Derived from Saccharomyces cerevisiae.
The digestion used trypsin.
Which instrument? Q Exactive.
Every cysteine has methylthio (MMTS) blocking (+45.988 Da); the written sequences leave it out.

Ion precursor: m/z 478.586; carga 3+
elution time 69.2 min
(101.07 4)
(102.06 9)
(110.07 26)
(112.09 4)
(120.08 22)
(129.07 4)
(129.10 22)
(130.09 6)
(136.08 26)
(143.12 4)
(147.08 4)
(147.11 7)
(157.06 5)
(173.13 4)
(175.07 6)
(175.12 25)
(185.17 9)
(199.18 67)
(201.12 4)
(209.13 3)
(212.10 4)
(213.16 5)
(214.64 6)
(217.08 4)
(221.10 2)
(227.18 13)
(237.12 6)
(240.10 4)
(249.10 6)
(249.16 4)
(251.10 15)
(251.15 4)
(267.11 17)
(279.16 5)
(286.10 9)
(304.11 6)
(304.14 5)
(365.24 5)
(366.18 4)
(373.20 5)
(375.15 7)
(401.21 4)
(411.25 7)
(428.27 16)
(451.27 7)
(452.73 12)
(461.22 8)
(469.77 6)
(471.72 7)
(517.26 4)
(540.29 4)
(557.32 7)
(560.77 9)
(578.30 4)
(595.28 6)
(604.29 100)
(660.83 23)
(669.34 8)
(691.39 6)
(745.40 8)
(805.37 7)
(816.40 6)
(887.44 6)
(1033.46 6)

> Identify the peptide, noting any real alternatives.
IISSEAFEEPRR (prob. 0.99)

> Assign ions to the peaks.
102.06 is imm. E, 112.09 is imm. R-NH3, 120.08 is imm. F, 147.08 is internal SS-CO, 157.06 is internal SS-H2O, 173.13 is internal IS-CO, 175.07 is internal SS, 175.12 is y1, 199.18 is a2, 201.12 is internal IS, 214.64 is y3 2+, 217.08 is internal SE, 227.18 is b2, 279.16 is y4 2+, 286.10 is internal SSE-H2O, 304.11 is internal SSE, 375.15 is internal SSEA, 411.25 is y3-NH3, 428.27 is y3, 452.73 is y7 2+, 517.26 is y8 2+, 540.29 is y4-NH3, 557.32 is y4, 560.77 is y9 2+, 595.28 is y10-H2O 2+, 604.29 is y10 2+, 660.83 is y11 2+, 669.34 is y5-NH3, 816.40 is y6-NH3, 887.44 is y7-NH3